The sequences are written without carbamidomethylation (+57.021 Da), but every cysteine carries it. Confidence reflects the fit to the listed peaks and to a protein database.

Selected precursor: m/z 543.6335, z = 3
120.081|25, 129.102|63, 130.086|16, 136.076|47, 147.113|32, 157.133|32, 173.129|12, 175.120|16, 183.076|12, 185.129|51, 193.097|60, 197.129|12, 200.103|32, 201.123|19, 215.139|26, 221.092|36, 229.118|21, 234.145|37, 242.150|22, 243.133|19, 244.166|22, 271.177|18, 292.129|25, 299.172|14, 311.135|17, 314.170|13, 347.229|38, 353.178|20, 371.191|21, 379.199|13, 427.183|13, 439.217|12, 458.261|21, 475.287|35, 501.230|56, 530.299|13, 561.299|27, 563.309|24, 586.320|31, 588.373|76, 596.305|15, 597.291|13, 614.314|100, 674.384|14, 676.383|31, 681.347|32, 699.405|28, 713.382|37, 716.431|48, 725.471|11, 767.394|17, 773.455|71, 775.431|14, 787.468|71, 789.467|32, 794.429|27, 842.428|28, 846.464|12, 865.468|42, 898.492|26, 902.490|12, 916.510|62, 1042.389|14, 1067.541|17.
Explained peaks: 129.102 y1-H2O, 130.086 y1-NH3, 147.113 y1, 234.145 y2, 347.229 y3, 371.191 int(QEI), 458.261 y4-NH3, 475.287 y4, 501.230 b4, 586.320 a5, 588.373 y5, 596.305 b5-H2O, 597.291 b5-NH3, 614.314 b5, 699.405 y6-NH3, 713.382 b6, 716.431 y6, 787.468 y7, 842.428 b7, 898.492 y8-H2O, 916.510 y8
Putative peptide: DKQEIVEAQLQLSK (confidence 0.99)
PTMs: none; Error: +0.3 ppm; Observed mass: 1627.879 Da; Residues the ladder does not order: D1-E4

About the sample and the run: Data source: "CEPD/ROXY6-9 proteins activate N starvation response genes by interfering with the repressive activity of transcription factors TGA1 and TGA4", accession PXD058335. Organism: Arabidopsis thaliana. Experimental condition: strain: Col-0; material: root; treatment: biotin 150 µM, 1 h; extract: streptavidin pull-down of biotinylated proteins. Cleavage enzyme: trypsin. Spectrometer: Q Exactive HF. Peaks come from MaxQuant's processed lists, in which most multiply charged fragments are given as 1+.